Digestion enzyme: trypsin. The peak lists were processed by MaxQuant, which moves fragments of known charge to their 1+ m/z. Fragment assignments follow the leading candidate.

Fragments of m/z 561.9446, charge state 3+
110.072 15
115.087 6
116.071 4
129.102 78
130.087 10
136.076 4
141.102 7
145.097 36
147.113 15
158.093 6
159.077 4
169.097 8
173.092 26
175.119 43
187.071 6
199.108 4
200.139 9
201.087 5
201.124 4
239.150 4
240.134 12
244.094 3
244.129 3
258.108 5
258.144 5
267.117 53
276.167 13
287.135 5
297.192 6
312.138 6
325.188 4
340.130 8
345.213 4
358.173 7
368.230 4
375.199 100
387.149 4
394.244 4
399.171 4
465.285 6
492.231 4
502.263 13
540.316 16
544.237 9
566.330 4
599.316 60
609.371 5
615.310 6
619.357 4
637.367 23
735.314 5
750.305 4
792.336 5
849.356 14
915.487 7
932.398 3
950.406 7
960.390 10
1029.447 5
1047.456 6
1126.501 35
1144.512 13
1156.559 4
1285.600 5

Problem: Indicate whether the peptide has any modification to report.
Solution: Nope.

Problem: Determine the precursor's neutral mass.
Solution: 1682.812 Da = 3 × (m/z − 1.00728).

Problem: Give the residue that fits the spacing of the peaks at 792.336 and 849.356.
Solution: A residue mass of 57.021, that of glycine (G), matches the observed gap of 57.020.

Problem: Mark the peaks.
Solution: y1 at 147.11 | y4 at 492.23 | y7 at 735.31 | y8 at 792.34 | y9 at 849.36 | y10 at 950.41 | y11 at 1047.46 | y12 at 1144.51 | b2 at 173.09 | b3 at 244.13 | b6 at 540.32 | b7 at 637.37 | y1-H2O at 129.10 | y1-NH3 at 130.09 | y2-H2O at 258.14 | y10-H2O at 932.40 | y11-H2O at 1029.45 | y12-H2O at 1126.50 | b7-H2O at 619.36 | a2 at 145.10 | a7 at 609.37 | GDA internal at 244.09 | AKP internal at 297.19 | AAKP internal at 368.23 | KPAP internal at 394.24

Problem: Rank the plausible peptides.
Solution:
1) TAAKPAPPTGGGDADTEK | very high, 99%